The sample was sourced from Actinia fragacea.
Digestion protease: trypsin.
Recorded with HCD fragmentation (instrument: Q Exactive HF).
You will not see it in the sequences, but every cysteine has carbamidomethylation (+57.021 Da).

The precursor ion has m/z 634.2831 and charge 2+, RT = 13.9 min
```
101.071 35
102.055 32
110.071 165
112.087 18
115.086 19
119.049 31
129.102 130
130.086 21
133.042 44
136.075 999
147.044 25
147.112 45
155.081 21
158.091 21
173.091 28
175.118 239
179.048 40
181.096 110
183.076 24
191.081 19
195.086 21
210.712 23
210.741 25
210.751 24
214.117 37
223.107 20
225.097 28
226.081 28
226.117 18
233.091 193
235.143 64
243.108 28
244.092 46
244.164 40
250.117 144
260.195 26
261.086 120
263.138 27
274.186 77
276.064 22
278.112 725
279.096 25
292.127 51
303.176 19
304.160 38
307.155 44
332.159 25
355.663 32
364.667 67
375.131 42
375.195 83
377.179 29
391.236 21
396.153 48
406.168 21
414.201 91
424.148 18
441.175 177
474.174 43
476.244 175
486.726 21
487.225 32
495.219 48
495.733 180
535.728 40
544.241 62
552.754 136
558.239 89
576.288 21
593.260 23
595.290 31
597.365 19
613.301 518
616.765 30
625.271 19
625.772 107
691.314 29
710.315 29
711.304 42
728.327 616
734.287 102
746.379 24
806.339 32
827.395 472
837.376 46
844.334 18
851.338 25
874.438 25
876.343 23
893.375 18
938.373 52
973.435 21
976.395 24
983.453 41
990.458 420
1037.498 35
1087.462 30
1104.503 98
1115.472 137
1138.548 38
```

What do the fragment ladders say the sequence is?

Neutral precursor mass: 1266.552 Da, from m/z 634.2831 at charge 2+.

y series read C-terminus first; origin at water plus a proton (19.018):
y1 175.118: +156.100 = R
y2 304.160: +129.042 = E
y3 375.195: +71.035 = A
y4 476.244: +101.049 = T
y5 613.301: +137.057 = H
y6 728.327: +115.026 = D
y7 827.395: +99.068 = V
y8 990.458: +163.063 = Y
y9 1104.503: +114.045 = N
Subtract the last y ion from the whole peptide (MH+): 163.06 = Y

We read the b series from the N-terminus, starting from a proton (1.007):
b2 278.112: +277.105 = a gap that could be N + Y
b3 441.175: +163.063 = Y
b ion 893.375: +452.200 = a stretch that the mass alone does not identify
Delta (MH+ - H2O - last b): 356.17 = a stretch that the mass alone does not identify

The spectrum matches YNYVDHTAER, whose calculated mass is 1266.563 Da.

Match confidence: fairly high
Interpreted peaks: imm(E) at 102.055 | imm(H) at 110.071 | imm(R-NH3) at 112.087 | imm(Y) at 136.075 | int. TA-H2O at 155.081 | y1-NH3 at 158.091 | int. TA at 173.091 | y1 at 175.118 | int. YV-CO at 235.143 | a2 at 250.117 | b2-NH3 at 261.086 | int. YV at 263.138 | b2 at 278.112 | y2 at 304.160 | y5²⁺ at 307.155 | y6-H2O²⁺ at 355.663 | y6²⁺ at 364.667 | y3 at 375.195 | int. NYV at 377.179 | y7²⁺ at 414.201 | b3-NH3 at 424.148 | b3 at 441.175 | y4 at 476.244 | y8-H2O²⁺ at 486.726 | y8-NH3²⁺ at 487.225 | y8²⁺ at 495.733 | y9-NH3²⁺ at 544.241 | y9²⁺ at 552.754 | y5-H2O at 595.290 | y5 at 613.301 | parent-NH3²⁺ at 625.772 | y6-H2O at 710.315 | y6-NH3 at 711.304 | y6 at 728.327 | y7 at 827.395 | b7-NH3 at 876.343 | b7 at 893.375 | y8-NH3 at 973.435 | y8 at 990.458 | y9 at 1104.503